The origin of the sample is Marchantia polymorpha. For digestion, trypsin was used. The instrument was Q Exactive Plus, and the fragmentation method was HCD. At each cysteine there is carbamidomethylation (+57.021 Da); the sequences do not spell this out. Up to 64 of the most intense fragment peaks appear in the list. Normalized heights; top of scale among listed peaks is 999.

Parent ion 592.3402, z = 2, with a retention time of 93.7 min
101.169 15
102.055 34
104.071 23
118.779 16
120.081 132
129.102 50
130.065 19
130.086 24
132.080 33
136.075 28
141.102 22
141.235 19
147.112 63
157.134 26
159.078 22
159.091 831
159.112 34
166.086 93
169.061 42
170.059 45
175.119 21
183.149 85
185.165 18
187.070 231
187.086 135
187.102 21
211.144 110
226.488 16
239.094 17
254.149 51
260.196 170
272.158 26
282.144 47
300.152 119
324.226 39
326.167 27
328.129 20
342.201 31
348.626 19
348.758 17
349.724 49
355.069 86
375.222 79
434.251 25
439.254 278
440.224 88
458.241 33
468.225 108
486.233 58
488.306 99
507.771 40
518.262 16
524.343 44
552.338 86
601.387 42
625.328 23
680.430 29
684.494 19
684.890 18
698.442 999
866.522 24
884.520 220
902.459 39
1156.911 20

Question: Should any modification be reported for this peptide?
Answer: No, nothing to report.

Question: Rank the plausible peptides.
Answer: EGLWPILDLK
Assignment confidence: 99%

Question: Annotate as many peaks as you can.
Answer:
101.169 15 unknown
102.055 34 a1
104.071 23 unknown
118.779 16 unknown
120.081 132 unknown
129.102 50 y1-H2O
130.065 19 unknown
130.086 24 y1-NH3
132.080 33 unknown
136.075 28 unknown
141.102 22 unknown
141.235 19 unknown
147.112 63 y1
157.134 26 unknown
159.078 22 a2
159.091 831 imm(W)
159.112 34 unknown
166.086 93 unknown
169.061 42 b2-H2O
170.059 45 unknown
175.119 21 unknown
183.149 85 internal PI-CO
185.165 18 unknown
187.070 231 b2
187.086 135 unknown
187.102 21 unknown
211.144 110 internal PI
226.488 16 unknown
239.094 17 unknown
254.149 51 unknown
260.196 170 y2
272.158 26 a3
282.144 47 b3-H2O
300.152 119 b3
324.226 39 internal PIL
326.167 27 unknown
328.129 20 unknown
342.201 31 internal ILD
348.626 19 unknown
348.758 17 unknown
349.724 49 y6^2+
355.069 86 unknown
375.222 79 y3
434.251 25 y7-NH3^2+
439.254 278 internal PILD
440.224 88 unknown
458.241 33 a4
468.225 108 b4-H2O
486.233 58 b4
488.306 99 y4
507.771 40 unknown
518.262 16 unknown
524.343 44 unknown
552.338 86 internal PILDL
601.387 42 y5
625.328 23 unknown
680.430 29 y6-H2O
684.494 19 unknown
684.890 18 unknown
698.442 999 y6
866.522 24 unknown
884.520 220 y7
902.459 39 unknown
1156.911 20 unknown

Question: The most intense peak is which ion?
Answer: The peak at m/z 698.442 is y6: the last 6 residues (PILDLK), charge 1+.

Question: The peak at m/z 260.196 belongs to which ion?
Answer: m/z 260.196 is due to y2, that is, the last 2 residues (LK), charge 1+.

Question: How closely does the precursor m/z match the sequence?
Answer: The error is +0.8 ppm, given a calculated m/z of 592.3397.